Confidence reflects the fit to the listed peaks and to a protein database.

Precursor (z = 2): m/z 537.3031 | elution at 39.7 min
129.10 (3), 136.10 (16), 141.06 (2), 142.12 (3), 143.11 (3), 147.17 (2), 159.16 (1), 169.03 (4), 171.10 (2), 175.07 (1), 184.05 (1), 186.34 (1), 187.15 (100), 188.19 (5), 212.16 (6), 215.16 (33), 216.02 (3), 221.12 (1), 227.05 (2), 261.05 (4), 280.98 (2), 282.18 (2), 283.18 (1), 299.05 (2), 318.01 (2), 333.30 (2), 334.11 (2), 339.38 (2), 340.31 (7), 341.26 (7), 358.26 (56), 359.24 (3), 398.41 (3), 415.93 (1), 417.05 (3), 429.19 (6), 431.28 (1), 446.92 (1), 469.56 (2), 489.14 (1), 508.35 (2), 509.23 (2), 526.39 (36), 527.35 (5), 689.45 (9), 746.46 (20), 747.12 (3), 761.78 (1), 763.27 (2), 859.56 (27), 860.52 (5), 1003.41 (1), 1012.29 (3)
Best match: TIIGYPAPNK
Match probability: 0.99
Not ruled out: none
Mods: none; Molecular formula: C50H80N12O14; Calculated monoisotopic mass: 1072.5917 Da; Error: -0.0 ppm; Intensity explained: 81%; Bond coverage: 7 of 9; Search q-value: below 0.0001; Protein match: Transketolase (tkt, A0QWY0); Position in protein: 267-276
Peak identities:
129.10 → y1-18
136.10 → imm(Y)
147.17 → y1
187.15 → a2
215.16 → b2
340.31 → y3-18
341.26 → y3-17
358.26 → y3
359.24 → y3 isotope
429.19 → y4
509.23 → y5-17
526.39 → y5
527.35 → y5 isotope
689.45 → y6
746.46 → y7
859.56 → y8
860.52 → y8 isotope

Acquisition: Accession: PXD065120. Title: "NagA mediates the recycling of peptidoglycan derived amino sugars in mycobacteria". Material from Mycolicibacterium smegmatis was analysed. Conditions of this sample: material: whole cells; medium: Middlebrook 7H9; time: mid-exponential phase (OD600 0.8); genotype: wild type. Proteins were digested with trypsin. The measurements were made on Orbitrap Fusion. MS2 resolution: low (0.5 m/z tolerance).